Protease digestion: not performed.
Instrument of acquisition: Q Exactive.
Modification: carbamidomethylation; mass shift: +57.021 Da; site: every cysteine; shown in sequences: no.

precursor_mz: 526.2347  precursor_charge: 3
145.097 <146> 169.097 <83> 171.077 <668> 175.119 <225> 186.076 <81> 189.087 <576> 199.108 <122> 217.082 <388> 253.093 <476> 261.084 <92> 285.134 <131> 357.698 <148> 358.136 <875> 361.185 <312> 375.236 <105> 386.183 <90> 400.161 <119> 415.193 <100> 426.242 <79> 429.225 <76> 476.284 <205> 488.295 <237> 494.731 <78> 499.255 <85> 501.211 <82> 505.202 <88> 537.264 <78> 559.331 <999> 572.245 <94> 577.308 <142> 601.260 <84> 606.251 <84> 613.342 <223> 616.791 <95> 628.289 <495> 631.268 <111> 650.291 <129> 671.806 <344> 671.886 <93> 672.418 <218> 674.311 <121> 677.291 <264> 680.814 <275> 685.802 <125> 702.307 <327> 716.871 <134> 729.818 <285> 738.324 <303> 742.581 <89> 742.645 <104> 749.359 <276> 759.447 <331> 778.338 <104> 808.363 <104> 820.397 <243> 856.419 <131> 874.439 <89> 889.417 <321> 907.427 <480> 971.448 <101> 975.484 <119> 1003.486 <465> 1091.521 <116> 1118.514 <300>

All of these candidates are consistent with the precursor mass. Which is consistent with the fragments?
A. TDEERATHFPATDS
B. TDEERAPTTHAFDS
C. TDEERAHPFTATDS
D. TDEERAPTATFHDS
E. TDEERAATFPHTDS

The answer is TDEERAPTATFHDS, option D. Series b and y, matched ions: 6 for A, 7 for B, 6 for C, 11 for D and 7 for E.

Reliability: 99%
Fragment assignments: {"a2": 189.087, "b2": 217.082, "y3": 358.136, "int TFH": 386.183, "int FHD": 400.161, "int EER": 415.193, "int TFHD": 501.211, "y4": 505.202, "y5": 606.251, "b5": 631.268, "y12-H2O 2+": 671.806, "a6": 674.311, "y6": 677.291, "y12 2+": 680.814, "b6": 702.307, "y13-NH3 2+": 729.818, "y13 2+": 738.324, "y7": 778.338, "b9": 971.448}